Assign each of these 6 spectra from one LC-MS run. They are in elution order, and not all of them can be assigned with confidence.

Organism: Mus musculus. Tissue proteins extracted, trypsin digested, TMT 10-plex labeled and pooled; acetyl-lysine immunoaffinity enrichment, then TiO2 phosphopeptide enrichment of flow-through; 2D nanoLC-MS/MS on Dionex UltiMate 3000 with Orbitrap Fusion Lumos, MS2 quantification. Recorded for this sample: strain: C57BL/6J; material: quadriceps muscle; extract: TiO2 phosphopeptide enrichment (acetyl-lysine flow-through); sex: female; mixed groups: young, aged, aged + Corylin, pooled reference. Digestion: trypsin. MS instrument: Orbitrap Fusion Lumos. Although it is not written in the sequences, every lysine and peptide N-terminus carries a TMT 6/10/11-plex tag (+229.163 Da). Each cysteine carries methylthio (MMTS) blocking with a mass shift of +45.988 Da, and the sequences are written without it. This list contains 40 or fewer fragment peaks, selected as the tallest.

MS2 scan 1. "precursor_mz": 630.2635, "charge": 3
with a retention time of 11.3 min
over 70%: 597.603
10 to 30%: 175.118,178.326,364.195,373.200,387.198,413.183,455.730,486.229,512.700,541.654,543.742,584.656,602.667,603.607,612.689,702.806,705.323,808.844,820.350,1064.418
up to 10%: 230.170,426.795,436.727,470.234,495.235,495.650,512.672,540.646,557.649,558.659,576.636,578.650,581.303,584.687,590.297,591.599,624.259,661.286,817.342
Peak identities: {"y1": 175.12, "y3": 387.20, "y6 2+": 413.18, "b4": 590.30, "b5": 705.32, "b6": 820.35, "b8": 1064.42, "b10 2+": 661.29, "y4-H3PO4": 470.23, "y6-H3PO4 2+": 364.20, "y8-H3PO4 2+": 486.23, "y9-H3PO4 2+": 543.74, "b11-H3PO4 2+": 702.81, "b13-H3PO4 2+": 808.84, "p-H3PO4 3+": 597.60, "p-H2O 3+": 624.26, "whole tag": 230.17}
Candidate: GSSEDDEDTRT(ph)PDR
Reliability: 98%
Modifications: phosphorylation on T11; Precursor mass error: +0.0 ppm; Share of listed intensity explained: 60%; Bonds covered: 7 of 13; Taxon: Mus musculus

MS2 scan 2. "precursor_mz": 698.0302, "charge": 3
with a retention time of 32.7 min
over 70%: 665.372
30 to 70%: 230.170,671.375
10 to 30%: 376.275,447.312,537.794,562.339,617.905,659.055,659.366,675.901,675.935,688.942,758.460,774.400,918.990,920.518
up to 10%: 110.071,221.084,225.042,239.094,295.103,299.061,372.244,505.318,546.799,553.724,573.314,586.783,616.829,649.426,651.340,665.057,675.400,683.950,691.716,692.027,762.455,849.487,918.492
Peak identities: {"y1": 376.28, "y2": 447.31, "y3": 562.34, "y5": 762.46, "y6": 849.49, "y7": 920.52, "b6 2+": 586.78, "b3-H3PO4 2+": 372.24, "b6-H3PO4 2+": 537.79, "b7-H3PO4 2+": 573.31, "b8-H3PO4 2+": 616.83, "b11-H3PO4 2+": 774.40, "p-H3PO4 3+": 665.37, "p-H2O 3+": 692.03, "whole tag": 230.17}
Candidate: S(ph)KSESDASSLDAK
Reliability: 50%
Other contenders: SKS(ph)ESDASSLDAK 45%
Taxon: Mus musculus

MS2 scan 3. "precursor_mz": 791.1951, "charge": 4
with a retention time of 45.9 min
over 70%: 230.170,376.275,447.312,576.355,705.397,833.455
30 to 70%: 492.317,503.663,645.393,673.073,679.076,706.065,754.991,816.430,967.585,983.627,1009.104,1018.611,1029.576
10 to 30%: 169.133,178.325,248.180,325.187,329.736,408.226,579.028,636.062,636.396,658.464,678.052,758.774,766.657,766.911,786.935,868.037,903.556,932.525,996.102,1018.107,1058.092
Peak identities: {"y1": 376.28, "y2": 447.31, "y3": 576.36, "y4": 705.40, "y5": 833.46, "y6": 932.53, "y7": 1029.58, "b2": 658.46, "b2 2+": 329.74, "b5": 983.63, "b5 2+": 492.32, "b12 3+": 678.05, "y5-NH3": 816.43, "y5-H2O 2+": 408.23, "b8-H3PO4 2+": 754.99, "b10-H3PO4 2+": 868.04, "b11-H3PO4 2+": 903.56, "b12-H3PO4 2+": 967.59, "b13-H3PO4 2+": 1018.11, "b13-H2O 2+": 1058.09, "p-NH3 4+": 786.94, "PVQ internal": 325.19, "whole tag": 230.17, "b13-H3PO4 2+ isotope": 1018.61}
Candidate: AKPLDVKS(ph)PEAQTPVQEEAK
Reliability: 99%
Modifications: phosphorylation on S8; Precursor mass error: -1.4 ppm; Share of listed intensity explained: 69%; Bonds covered: 10 of 19; Taxon: Mus musculus

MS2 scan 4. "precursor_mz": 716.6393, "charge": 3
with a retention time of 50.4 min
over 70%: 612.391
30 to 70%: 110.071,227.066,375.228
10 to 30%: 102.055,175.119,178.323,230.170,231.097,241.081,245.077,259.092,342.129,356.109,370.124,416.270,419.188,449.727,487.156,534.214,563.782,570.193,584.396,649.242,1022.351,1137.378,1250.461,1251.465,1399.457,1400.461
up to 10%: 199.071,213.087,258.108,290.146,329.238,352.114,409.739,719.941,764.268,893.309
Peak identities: {"y1": 175.12, "y2": 290.15, "y3": 419.19, "y4": 534.21, "y5": 649.24, "y6": 764.27, "y7": 893.31, "y8": 1022.35, "y9": 1137.38, "y10": 1250.46, "y11": 1399.46, "b1": 329.24, "b2": 416.27, "b4": 612.39, "b5 2+": 375.23, "b6 2+": 449.73, "b8 2+": 563.78, "a4": 584.40, "DE-H2O internal": 227.07, "EE-CO internal": 231.10, "EE-H2O internal": 241.08, "DE internal": 245.08, "EE internal": 259.09, "imm E": 102.06, "imm H": 110.07, "whole tag": 230.17, "y10 isotope": 1251.47, "y11 isotope": 1400.46}
Candidate: VSPVHCLDEEDDDEDR
Reliability: 99%
Modifications: only the fixed ones; Precursor mass error: -1.2 ppm; Share of listed intensity explained: 81%; Bonds covered: 14 of 15; Taxon: Mus musculus

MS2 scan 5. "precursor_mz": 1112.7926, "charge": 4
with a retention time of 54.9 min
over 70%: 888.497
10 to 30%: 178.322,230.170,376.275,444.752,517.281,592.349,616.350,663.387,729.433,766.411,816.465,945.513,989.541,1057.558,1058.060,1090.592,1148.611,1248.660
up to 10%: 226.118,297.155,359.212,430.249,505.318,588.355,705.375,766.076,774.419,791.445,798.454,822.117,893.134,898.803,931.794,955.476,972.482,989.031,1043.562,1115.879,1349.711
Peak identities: {"y1": 376.28, "y2": 505.32, "y3": 592.35, "y4": 663.39, "y5": 791.45, "y6": 888.50, "y6 2+": 444.75, "y7": 989.54, "y8": 1090.59, "y10": 1248.66, "y11": 1349.71, "b1": 359.21, "b2": 430.25, "b3": 517.28, "b4": 616.35, "b5": 729.43, "b6": 816.47, "b15 2+": 945.51, "b16 2+": 989.03, "b17 2+": 1057.56, "b17 3+": 705.38, "y5-NH3": 774.42, "b6-H2O": 798.45, "b19-H3PO4 2+": 1148.61, "a4": 588.36, "PQ internal": 226.12, "PQA internal": 297.16, "whole tag": 230.17, "b17 2+ isotope": 1058.06}
Candidate: EASVLSPTATSSGKDSHIS(ph)PVSDACSTGTTTPQASEK
Reliability: 85%
Other contenders: EASVLSPTATSSGKDSHISPVS(ph)DACSTGTTTPQASEK 5%; EASVLSPTATSSGKDSHISPVSDACS(ph)TGTTTPQASEK 5%
Modifications: phosphorylation on S19; Precursor mass error: +0.7 ppm; Share of listed intensity explained: 84%; Bonds covered: 19 of 36; Taxon: Mus musculus

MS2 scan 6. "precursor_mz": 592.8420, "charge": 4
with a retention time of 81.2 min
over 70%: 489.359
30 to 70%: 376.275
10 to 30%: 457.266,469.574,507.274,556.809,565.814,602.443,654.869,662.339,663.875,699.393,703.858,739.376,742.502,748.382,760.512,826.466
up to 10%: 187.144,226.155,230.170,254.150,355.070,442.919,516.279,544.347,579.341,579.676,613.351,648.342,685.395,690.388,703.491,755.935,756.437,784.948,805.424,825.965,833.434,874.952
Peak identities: {"y1": 376.28, "y2": 489.36, "y3": 602.44, "y4": 703.49, "y5": 760.51, "b7 2+": 662.34, "b9 2+": 748.38, "b11 2+": 833.43, "y5-H2O": 742.50, "b5-H3PO4 2+": 507.27, "b6-H3PO4 2+": 556.81, "b7-H3PO4 2+": 613.35, "b8-H3PO4 2+": 663.88, "b8-H2O 2+": 703.86, "b9-H3PO4 2+": 699.39, "b9-H2O 2+": 739.38, "b10-H3PO4 2+": 755.94, "b12-H2O 2+": 874.95, "whole tag": 230.17, "b10-H3PO4 2+ isotope": 756.44}
Candidate: KHGCT(ph)VLTALGTILK
Reliability: 98%
Modifications: phosphorylation on T5; Precursor mass error: -0.1 ppm; Share of listed intensity explained: 74%; Bonds covered: 7 of 14; Taxon: Mus musculus